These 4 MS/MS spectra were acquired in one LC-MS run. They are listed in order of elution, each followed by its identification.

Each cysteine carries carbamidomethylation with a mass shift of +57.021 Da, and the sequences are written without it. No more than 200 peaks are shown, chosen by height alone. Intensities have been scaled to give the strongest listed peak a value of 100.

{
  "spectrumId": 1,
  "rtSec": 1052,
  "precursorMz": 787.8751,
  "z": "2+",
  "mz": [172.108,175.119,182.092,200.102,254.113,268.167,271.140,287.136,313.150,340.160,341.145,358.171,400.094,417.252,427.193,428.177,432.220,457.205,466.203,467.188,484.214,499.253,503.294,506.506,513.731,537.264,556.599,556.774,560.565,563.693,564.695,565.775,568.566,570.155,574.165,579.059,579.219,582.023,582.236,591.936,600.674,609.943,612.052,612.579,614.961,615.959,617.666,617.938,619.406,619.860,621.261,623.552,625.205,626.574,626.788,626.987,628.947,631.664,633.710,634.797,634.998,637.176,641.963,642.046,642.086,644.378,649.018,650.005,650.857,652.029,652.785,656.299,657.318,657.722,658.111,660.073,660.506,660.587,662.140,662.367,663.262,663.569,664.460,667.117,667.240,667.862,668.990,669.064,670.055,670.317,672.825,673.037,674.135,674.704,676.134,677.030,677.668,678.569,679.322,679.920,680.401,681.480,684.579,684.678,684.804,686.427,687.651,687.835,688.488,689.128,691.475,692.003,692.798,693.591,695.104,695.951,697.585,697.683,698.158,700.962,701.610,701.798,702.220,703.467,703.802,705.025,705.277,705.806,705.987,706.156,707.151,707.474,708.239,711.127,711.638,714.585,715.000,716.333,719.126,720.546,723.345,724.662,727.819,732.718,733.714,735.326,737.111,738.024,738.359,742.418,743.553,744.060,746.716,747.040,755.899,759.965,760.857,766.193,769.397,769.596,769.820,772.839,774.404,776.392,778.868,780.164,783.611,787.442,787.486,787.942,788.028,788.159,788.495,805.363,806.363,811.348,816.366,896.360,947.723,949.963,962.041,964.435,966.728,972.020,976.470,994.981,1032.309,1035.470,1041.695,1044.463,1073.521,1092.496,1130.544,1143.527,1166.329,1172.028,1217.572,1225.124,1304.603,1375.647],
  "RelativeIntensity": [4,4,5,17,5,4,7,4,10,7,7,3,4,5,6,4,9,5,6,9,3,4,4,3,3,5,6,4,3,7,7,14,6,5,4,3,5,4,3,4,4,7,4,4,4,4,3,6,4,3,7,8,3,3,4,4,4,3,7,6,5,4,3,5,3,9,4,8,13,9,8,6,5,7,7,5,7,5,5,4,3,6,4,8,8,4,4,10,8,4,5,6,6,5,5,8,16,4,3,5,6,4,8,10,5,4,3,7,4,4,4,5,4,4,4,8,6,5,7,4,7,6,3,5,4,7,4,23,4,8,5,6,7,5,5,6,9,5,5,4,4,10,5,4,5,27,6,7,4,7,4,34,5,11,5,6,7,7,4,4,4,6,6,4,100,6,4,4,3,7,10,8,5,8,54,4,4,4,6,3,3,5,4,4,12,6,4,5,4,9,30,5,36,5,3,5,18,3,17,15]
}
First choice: QAASSGPGLASSEGAER
Confidence: almost certain
Modifications: none; From protein: RNA helicase (TGME49_221660, S8GJH3); Protein positions: 1525-1541; Organism: Toxoplasma gondii
Annotated peaks: 172.108 a2, 175.119 y1, 182.092 b2-H2O, 200.102 b2, 254.113 b3-NH3, 268.167 int(PGL), 271.140 b3, 287.136 y2-NH3, 340.160 b4-H2O, 341.145 b4-NH3, 358.171 b4, 427.193 b5-H2O, 428.177 b5-NH3, 432.220 y4, 484.214 b6-H2O, 537.264 y11++, 556.774 y12-H2O++, 565.775 y12++, 656.299 b8, 679.322 y15-H2O++, 735.326 y7, 778.868 precursor-H2O++, 806.363 y8, 976.470 y10, 1073.521 y11, 1130.544 y12, 1143.527 b13, 1217.572 y13, 1304.603 y14, 1375.647 y15

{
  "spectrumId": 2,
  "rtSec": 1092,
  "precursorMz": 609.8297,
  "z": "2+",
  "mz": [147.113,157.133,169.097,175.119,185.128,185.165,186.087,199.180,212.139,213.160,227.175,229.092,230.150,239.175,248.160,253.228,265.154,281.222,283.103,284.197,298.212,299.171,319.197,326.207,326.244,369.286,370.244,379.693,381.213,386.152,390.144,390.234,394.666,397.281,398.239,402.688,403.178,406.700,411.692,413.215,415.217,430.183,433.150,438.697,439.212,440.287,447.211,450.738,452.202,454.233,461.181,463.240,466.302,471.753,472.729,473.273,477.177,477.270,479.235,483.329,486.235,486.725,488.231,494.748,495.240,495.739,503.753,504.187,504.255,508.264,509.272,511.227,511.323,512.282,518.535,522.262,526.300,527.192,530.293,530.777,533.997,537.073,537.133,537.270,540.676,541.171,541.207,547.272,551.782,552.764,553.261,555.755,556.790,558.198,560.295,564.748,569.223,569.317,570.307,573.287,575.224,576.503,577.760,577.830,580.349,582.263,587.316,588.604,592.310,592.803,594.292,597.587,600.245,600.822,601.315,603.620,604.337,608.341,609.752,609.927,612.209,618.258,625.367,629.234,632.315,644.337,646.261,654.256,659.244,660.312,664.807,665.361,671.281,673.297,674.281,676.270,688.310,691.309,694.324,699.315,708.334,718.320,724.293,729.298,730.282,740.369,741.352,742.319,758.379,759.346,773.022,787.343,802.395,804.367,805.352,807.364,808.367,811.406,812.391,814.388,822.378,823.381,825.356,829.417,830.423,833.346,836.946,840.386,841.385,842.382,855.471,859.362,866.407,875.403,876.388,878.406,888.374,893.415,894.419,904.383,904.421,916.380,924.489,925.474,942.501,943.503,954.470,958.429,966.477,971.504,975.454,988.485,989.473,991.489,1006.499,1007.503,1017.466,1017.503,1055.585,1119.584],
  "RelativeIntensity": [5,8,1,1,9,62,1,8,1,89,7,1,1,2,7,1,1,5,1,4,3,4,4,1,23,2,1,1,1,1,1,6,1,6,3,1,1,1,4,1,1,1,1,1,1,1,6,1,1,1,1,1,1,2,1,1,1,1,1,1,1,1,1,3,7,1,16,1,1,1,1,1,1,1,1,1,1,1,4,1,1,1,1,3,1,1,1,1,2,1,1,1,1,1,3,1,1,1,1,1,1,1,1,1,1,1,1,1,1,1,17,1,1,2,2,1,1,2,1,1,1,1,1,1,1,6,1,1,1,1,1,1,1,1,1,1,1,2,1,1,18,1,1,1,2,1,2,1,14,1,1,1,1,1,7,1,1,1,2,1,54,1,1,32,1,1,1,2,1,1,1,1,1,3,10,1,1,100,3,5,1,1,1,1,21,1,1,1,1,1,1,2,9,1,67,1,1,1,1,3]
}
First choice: VLIANNGM(+15.99)AATK
Confidence: almost certain
Modifications: oxidation on M8; From protein: Acetyl-CoA carboxylase ACC1 (ACC1, S8FE00); Protein positions: 343-354; Organism: Toxoplasma gondii
Annotated peaks: 147.113 y1, 157.133 int(IA-CO), 185.128 int(IA), 185.165 a2, 186.087 int(AN), 199.180 int(LI-CO), 213.160 b2, 227.175 int(LI), 229.092 int(NN), 230.150 y2-H2O, 248.160 y2, 298.212 int(LIA), 299.171 int(IAN), 319.197 y3, 326.244 b3, 369.286 a4, 379.693 y8-CH4SO++, 390.144 int(NGM(+15.99)A), 390.234 y4, 397.281 b4, 402.688 y8-H2O++, 403.178 y8-NH3++, 411.692 y8++, 413.215 int(IANN), 433.150 int(NNGM(+15.99)), 438.697 y9-NH3++, 447.211 y9++, 471.753 y10-CH4SO++, 473.273 y5-CH4SO, 483.329 a5, 494.748 y10-H2O++, 495.240 y10-NH3++, 495.739 y10-NH3++ M+1, 503.753 y10++, 504.255 y10++ M+1, 511.323 b5, 530.293 y6-CH4SO, 537.270 y5, 551.782 y11-NH3++, 560.295 y11++, 577.830 precursor-CH4SO++, 594.292 y6, 600.822 precursor-H2O++, 601.315 precursor-NH3++, 625.367 b6, 644.337 y7-CH4SO, 665.361 b7-NH3, 691.309 y7-NH3, 708.334 y7, 758.379 y8-CH4SO, 804.367 y8-H2O, 805.352 y8-NH3, 811.406 b8-H2O, 812.391 b8-NH3, 822.378 y8, 823.381 y8 M+1, 829.417 b8, 830.423 b8 M+1, 875.403 y9-H2O, 876.388 y9-NH3, 893.415 y9, 894.419 y9 M+1, 942.501 y10-CH4SO, 943.503 a10, 954.470 b10-NH3, 971.504 b10, 988.485 y10-H2O, 989.473 y10-NH3, 1006.499 y10, 1007.503 y10 M+1, 1055.585 y11-CH4SO, 1119.584 y11

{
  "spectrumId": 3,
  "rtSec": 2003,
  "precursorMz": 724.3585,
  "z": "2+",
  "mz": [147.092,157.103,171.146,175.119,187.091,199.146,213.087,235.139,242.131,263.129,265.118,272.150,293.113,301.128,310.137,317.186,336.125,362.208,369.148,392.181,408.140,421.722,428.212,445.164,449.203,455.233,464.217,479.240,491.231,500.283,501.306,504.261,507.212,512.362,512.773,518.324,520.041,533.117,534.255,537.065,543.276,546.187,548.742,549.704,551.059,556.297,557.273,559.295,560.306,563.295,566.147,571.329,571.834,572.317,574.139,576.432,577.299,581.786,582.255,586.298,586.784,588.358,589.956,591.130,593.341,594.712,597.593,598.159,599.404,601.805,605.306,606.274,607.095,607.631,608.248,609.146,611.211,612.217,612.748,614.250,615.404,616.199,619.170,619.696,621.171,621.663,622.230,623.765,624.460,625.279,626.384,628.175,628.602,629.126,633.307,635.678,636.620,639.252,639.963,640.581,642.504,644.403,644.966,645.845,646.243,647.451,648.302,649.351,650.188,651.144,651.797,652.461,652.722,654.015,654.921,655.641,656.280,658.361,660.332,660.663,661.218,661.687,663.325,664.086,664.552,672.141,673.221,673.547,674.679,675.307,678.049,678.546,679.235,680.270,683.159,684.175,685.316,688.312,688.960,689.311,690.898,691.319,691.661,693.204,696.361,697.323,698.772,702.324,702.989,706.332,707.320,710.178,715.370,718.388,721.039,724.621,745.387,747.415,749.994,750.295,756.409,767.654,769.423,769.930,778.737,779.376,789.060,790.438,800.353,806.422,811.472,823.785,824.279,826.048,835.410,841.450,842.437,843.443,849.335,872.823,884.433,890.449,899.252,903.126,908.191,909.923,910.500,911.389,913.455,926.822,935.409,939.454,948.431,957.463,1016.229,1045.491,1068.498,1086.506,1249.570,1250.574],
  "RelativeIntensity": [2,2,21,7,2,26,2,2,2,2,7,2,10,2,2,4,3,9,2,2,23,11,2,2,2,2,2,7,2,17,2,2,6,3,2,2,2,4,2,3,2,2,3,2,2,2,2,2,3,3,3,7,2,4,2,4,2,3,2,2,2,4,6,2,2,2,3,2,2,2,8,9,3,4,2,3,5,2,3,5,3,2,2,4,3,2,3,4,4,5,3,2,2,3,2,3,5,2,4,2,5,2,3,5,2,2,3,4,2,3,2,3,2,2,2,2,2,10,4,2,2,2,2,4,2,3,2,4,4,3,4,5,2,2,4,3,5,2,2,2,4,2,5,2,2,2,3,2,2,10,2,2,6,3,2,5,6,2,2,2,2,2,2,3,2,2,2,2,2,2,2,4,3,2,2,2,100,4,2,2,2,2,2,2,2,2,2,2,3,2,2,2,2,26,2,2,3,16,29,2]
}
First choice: VVYEDPSSAPIDR
Confidence: almost certain
Modifications: none; From protein: phenylalanine--tRNA ligase (TGME49_306960, S8EZ50); Protein positions: 277-289; Organism: Toxoplasma gondii
Annotated peaks: 175.119 y1, 199.146 b2, 213.087 int(DP), 265.118 int(YE-CO), 293.113 int(YE), 362.208 b3, 392.181 int(VYE), 408.140 int(YED), 421.722 y8++, 479.240 y9++, 500.283 y4, 507.212 int(VYED), 606.274 b5, 685.316 b6-H2O, 745.387 y7, 842.437 y8, 843.443 y8 M+1, 939.454 y9-H2O, 948.431 b9, 957.463 y9, 1045.491 b10, 1068.498 y10-H2O, 1086.506 y10, 1249.570 y11, 1250.574 y11 M+1

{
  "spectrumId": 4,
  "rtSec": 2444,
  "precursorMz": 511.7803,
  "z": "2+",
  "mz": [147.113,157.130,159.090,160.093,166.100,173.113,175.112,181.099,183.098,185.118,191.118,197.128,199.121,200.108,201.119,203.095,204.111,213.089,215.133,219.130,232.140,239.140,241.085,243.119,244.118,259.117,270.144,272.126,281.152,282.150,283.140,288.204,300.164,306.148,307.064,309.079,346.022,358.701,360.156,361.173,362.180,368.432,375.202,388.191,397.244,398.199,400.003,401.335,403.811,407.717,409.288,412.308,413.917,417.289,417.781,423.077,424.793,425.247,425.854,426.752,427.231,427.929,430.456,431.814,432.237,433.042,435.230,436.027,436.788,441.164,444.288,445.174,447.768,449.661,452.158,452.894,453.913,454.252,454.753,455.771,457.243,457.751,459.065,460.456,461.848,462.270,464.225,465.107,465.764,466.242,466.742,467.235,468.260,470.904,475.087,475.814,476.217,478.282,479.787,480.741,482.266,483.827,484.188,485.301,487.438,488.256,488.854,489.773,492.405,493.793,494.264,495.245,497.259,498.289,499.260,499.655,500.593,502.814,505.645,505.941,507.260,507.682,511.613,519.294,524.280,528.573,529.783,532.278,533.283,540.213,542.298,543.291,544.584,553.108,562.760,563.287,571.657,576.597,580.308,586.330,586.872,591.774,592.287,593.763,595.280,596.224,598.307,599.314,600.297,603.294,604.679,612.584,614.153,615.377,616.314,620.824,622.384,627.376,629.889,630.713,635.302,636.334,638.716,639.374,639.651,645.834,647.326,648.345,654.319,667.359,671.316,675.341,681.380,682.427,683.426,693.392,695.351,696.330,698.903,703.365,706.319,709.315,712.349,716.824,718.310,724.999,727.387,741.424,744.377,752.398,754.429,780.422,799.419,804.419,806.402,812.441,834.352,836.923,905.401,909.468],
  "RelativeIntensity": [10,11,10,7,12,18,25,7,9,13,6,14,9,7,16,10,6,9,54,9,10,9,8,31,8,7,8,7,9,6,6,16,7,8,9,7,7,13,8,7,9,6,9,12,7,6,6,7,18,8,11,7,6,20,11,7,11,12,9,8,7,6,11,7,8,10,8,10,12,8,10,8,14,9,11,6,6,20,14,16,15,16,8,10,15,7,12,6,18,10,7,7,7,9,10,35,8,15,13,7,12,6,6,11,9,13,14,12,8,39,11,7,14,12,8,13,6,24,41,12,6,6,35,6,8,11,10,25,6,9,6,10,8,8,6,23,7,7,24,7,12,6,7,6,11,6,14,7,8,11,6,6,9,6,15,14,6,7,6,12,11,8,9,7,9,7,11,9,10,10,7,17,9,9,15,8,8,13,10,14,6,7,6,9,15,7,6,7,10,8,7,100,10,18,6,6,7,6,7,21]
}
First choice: LESIYEIR
Confidence: highly likely
Modifications: none; From protein: Aquarius, putative (TGME49_314410, S8G2P7); Protein positions: 850-857; Organism: Toxoplasma gondii
Annotated peaks: 282.150 y4-NH3++, 288.204 y2, 425.247 b4-H2O, 563.287 y4-NH3, 580.308 y4, 693.392 y5, 780.422 y6, 909.468 y7

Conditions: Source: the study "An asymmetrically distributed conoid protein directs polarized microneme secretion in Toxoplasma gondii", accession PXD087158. Source species: Toxoplasma gondii ME49. Sample conditions: extract: streptavidin enrichment of biotinylated proteins, in-gel tryptic digest. Digestion was done with trypsin.